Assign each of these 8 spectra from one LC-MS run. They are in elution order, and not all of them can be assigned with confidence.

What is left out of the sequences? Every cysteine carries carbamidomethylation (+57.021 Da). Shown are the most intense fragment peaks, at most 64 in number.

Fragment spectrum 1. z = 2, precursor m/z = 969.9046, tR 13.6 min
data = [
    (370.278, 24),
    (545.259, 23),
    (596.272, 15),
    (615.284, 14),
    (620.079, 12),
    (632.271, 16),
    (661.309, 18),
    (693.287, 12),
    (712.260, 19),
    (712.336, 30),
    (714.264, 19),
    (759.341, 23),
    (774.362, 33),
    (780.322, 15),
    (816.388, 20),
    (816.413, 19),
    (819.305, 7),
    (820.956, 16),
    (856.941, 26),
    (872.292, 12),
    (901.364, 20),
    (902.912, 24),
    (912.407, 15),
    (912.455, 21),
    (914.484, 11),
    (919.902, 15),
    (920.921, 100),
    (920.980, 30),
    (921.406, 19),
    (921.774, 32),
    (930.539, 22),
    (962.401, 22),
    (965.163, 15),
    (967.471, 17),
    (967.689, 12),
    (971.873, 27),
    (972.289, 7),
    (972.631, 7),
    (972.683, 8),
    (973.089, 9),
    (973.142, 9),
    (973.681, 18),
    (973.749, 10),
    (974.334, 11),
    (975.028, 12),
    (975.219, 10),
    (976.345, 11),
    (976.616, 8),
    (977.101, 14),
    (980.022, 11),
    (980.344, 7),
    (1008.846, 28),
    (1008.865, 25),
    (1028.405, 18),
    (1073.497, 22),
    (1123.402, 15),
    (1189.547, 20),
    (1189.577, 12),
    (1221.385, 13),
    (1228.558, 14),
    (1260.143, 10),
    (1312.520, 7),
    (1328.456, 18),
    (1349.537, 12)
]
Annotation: 816.388 is y8 | 1073.497 is y11 | 545.259 is b5 | 712.260 is b6 | 920.921 is prec-H3PO4++
Call: KEEASS[Phospho]PGAGEGPAEEGTR (0.50) or KEEAS[Phospho]SPGAGEGPAEEGTR (0.05) or another sequence or form (0.45)
The site of the modification is ambiguous.

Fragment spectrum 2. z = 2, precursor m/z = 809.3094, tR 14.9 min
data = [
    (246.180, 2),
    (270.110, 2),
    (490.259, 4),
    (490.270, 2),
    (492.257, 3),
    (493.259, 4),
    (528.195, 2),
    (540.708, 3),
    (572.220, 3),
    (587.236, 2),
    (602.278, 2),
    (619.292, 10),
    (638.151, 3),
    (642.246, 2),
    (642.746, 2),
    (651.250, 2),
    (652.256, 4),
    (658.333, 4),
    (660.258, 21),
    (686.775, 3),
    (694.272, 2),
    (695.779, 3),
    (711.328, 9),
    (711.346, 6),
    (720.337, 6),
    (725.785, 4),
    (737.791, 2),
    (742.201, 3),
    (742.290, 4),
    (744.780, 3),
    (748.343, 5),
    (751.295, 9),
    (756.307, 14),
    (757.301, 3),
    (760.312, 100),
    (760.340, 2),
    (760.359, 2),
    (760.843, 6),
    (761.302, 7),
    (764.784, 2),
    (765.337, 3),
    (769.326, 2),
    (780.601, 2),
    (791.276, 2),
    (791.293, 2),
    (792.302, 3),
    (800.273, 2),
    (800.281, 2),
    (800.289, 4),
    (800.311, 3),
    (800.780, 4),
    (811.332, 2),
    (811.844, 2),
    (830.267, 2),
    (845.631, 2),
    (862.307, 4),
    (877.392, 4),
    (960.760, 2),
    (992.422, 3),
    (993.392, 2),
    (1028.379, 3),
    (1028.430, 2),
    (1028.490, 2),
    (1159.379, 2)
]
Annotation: 492.257 is y4 | 756.307 is y6 | 862.307 is b8 | 658.333 is y6-H3PO4 | 1028.379 is b10-H3PO4 | 760.312 is prec-H3PO4++ | 800.311 is prec-H2O++ | 800.780 is prec-NH3++
Call: SGSY[Phospho]SGRSPS[Phospho]PYGR (0.30) or SGSYSGRS[Phospho]PS[Phospho]PYGR (0.15) or S[Phospho]GSYSGRSPS[Phospho]PYGR (0.05) or another sequence or form (0.50)
The site of the modification is ambiguous.

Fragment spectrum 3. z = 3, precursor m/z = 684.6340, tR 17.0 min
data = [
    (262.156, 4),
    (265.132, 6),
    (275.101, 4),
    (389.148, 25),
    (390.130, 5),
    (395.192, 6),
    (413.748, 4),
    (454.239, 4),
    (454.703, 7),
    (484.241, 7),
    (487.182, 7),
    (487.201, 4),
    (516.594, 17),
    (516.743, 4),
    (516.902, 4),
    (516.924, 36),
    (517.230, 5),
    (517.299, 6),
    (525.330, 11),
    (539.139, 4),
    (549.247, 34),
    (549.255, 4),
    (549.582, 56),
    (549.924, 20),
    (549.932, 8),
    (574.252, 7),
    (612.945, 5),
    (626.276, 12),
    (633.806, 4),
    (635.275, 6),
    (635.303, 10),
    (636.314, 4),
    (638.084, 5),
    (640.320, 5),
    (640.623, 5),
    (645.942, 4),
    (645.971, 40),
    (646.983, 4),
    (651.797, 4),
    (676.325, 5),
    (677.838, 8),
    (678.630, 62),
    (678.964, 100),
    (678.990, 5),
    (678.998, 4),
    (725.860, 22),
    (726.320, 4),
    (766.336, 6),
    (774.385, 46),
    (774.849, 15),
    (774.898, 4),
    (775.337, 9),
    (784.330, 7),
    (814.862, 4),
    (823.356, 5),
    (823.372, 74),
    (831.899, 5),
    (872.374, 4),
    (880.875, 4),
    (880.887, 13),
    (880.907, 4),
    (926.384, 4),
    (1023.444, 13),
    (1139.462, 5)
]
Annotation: 525.330 is y4 | 454.703 is y7++ | 626.276 is y10++ | 726.320 is y12++ | 774.849 is y13++ | 823.372 is y14++ | 549.255 is y14+++ | 880.887 is y15++ | 574.252 is y9-NH3++ | 725.860 is y13-H3PO4++ | 766.336 is y13-NH3++ | 774.385 is y14-H3PO4++ | 814.862 is y14-NH3++ | 831.899 is y15-H3PO4++ | 872.374 is y15-NH3++ | 275.101 is b2-NH3 | 389.148 is b3-H2O | 390.130 is b3-NH3 | 487.182 is b4-NH3 | 784.330 is b7-NH3 | 678.630 is prec-H2O+++ | 678.964 is prec-NH3+++ | 395.192 is internal PPAE
Call: QYDPPAESQQSES[Phospho]PPRR (0.70) or QYDPPAESQQS[Phospho]ESPPRR (0.15)
The site of the modification is ambiguous.

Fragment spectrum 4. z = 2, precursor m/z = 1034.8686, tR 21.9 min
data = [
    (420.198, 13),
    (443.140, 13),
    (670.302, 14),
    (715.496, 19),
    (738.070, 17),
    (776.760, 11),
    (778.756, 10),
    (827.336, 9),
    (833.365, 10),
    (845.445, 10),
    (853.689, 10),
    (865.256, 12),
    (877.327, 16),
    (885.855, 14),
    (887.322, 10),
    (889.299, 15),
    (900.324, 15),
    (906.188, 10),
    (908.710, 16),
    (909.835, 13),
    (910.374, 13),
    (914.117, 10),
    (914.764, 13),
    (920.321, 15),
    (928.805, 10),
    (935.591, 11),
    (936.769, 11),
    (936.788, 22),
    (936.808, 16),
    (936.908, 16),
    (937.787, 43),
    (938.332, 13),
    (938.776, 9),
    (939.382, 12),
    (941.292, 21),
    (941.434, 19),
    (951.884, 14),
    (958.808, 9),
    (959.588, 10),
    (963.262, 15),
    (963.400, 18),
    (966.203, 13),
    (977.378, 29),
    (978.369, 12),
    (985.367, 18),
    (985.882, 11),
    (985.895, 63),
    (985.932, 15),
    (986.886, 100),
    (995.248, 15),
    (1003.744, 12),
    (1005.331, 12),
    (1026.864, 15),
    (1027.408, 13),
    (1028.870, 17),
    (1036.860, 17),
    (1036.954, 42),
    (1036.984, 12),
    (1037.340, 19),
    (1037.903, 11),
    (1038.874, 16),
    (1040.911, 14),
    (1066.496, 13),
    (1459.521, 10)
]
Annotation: 420.198 is y3 | 670.302 is y5 | 833.365 is y6 | 1459.521 is y11 | 985.882 is prec-H3PO4++
Call: NKAS[Phospho]ESS[Phospho]EQDYYSNMR (0.50) or NKAS[Phospho]ES[Phospho]SEQDYYSNMR (0.20) or NKAS[Phospho]ESSEQDY[Phospho]YSNMR (0.10) or another sequence or form (0.20)
The site of the modification is ambiguous.

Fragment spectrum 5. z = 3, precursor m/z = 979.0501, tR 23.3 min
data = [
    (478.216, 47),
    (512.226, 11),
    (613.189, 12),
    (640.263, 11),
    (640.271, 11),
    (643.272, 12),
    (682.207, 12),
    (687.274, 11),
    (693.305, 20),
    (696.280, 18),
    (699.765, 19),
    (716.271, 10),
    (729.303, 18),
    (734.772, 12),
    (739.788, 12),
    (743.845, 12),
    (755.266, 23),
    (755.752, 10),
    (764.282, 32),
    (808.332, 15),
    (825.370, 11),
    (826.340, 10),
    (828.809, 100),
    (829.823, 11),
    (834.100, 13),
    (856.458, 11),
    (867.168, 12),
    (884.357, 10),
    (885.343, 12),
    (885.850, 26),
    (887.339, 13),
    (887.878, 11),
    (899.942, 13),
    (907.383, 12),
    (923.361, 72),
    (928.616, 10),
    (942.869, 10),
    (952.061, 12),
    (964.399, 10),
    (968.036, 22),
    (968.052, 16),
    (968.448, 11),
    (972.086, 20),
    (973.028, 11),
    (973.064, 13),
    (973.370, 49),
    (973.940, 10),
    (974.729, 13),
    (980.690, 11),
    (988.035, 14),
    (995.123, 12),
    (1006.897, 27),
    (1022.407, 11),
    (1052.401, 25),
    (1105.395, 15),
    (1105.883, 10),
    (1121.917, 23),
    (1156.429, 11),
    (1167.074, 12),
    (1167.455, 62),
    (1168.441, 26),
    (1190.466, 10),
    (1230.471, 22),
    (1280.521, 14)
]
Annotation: 478.216 is y4 | 693.305 is y6 | 808.332 is y7 | 923.361 is y8 | 1052.401 is y9 | 640.271 is y11++ | 826.340 is y14++ | 825.370 is b8 | 699.765 is b12++ | 764.282 is b13++ | 828.809 is b14++ | 885.343 is b15++ | 1006.897 is b17++ | 1121.917 is b19++ | 696.280 is y12-NH3++ | 512.226 is b10-H2O++ | 1156.429 is b20-H2O++ | 973.028 is prec-H2O+++ | 973.370 is prec-NH3+++
Call: HSTSPSLDSEY[Phospho]NEELNEDDSQSDEK (0.50) or HSTSPSLDS[Phospho]EYNEELNEDDSQSDEK (0.20) or HSTS[Phospho]PSLDSEYNEELNEDDSQSDEK (0.10) or another sequence or form (0.20)
The site of the modification is ambiguous.

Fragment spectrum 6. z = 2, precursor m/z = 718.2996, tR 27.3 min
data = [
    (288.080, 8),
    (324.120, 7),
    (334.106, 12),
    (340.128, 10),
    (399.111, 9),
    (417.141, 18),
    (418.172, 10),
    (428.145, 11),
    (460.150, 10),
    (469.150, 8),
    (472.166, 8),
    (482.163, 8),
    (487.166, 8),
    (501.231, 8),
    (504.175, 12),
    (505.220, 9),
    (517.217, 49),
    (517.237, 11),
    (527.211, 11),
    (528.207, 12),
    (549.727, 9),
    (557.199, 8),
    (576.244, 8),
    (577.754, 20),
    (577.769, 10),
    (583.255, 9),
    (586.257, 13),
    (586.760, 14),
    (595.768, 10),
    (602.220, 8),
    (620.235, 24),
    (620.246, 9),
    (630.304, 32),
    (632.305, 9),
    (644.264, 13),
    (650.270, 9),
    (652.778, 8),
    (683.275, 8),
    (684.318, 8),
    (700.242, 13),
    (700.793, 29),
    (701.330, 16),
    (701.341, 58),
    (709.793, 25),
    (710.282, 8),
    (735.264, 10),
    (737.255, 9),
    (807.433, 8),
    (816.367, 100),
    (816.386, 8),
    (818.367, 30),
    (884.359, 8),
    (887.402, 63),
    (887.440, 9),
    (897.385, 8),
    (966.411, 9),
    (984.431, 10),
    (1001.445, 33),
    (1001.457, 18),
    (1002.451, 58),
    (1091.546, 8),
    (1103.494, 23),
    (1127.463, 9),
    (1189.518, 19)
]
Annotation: 517.217 is y3 | 630.304 is y4 | 701.341 is y5 | 816.367 is y6 | 887.402 is y7 | 1001.445 is y8 | 501.231 is y8++ | 1189.518 is y10 | 652.778 is y11++ | 334.106 is b3 | 620.235 is b6 | 735.264 is b7 | 684.318 is y5-NH3 | 984.431 is y8-NH3 | 586.257 is y10-H2O++ | 586.760 is y10-NH3++ | 644.264 is y11-NH3++ | 417.141 is b4-H2O | 602.220 is b6-H2O | 709.793 is prec-NH3++
Call: MDSTNADALY[Phospho]VR (0.99)
Mods: phosphorylation on Y10
Precursor error: -0.3 ppm

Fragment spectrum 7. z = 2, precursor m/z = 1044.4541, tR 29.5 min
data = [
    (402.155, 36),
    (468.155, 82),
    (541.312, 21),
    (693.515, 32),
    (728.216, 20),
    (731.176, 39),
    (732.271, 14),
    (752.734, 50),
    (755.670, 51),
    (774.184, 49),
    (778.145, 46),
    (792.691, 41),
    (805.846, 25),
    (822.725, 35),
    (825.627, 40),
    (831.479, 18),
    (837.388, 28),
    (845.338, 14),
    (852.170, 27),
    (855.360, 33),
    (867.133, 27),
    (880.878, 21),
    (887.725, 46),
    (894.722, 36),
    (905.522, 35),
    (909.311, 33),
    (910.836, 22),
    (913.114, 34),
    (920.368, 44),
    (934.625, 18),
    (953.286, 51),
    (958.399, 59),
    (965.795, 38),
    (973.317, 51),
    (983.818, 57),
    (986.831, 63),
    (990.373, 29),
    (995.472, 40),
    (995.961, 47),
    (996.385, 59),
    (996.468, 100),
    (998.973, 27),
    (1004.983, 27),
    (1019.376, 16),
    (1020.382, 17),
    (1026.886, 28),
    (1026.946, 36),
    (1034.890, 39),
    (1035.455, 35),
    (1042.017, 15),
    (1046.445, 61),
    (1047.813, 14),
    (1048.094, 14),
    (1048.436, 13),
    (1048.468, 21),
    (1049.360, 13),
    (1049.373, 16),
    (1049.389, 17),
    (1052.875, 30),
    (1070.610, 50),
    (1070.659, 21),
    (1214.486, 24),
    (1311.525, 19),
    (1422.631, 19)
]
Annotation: 1422.631 is y13 | 468.155 is b4 | 1311.525 is b12 | 920.368 is b9-H3PO4 | 995.472 is prec-H3PO4++ | 1035.455 is prec-H2O++
Call: S[Phospho]GRSPTGNT[Phospho]PPVIDSVSEK (0.25) or SGRS[Phospho]PTGNT[Phospho]PPVIDSVSEK (0.20) or S[Phospho]GRS[Phospho]PTGNTPPVIDSVSEK (0.10) or another sequence or form (0.45)
The site of the modification is ambiguous.

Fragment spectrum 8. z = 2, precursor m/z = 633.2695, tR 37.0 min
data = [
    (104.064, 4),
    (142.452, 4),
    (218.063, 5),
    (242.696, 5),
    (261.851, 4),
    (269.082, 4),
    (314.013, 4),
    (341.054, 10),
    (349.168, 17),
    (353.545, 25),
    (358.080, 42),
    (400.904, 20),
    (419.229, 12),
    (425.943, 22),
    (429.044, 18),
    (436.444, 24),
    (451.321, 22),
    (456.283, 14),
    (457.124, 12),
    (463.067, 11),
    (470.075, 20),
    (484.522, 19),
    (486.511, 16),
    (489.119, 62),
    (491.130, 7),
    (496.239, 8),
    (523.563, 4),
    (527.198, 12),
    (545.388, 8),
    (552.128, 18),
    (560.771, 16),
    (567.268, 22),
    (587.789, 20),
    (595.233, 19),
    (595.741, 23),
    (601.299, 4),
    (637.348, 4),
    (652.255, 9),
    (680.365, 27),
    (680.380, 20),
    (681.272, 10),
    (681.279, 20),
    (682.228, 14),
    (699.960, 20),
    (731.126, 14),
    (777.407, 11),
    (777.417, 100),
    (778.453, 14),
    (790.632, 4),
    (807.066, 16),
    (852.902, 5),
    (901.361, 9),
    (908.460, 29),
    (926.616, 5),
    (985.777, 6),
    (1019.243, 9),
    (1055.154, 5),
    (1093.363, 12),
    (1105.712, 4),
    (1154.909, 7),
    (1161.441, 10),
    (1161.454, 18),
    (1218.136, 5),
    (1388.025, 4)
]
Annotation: 349.168 is y3 | 496.239 is y4 | 567.268 is y5 | 680.365 is y6 | 777.417 is y7 | 908.460 is y8 | 358.080 is b2 | 489.119 is b3 | 341.054 is b2-NH3 | 682.228 is b5-NH3 | 419.229 is internal LAFS
Call: NY[Phospho]MPLAFSDK (0.99)
Mods: phosphorylation on Y2
Precursor error: +3.6 ppm

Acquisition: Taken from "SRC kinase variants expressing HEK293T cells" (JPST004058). The sample was obtained from Homo sapiens. Conditions of this sample: strain: HEK293T; material: cell lysate; extract: TiO2 phosphopeptide enrichment. Digestion was done with trypsin.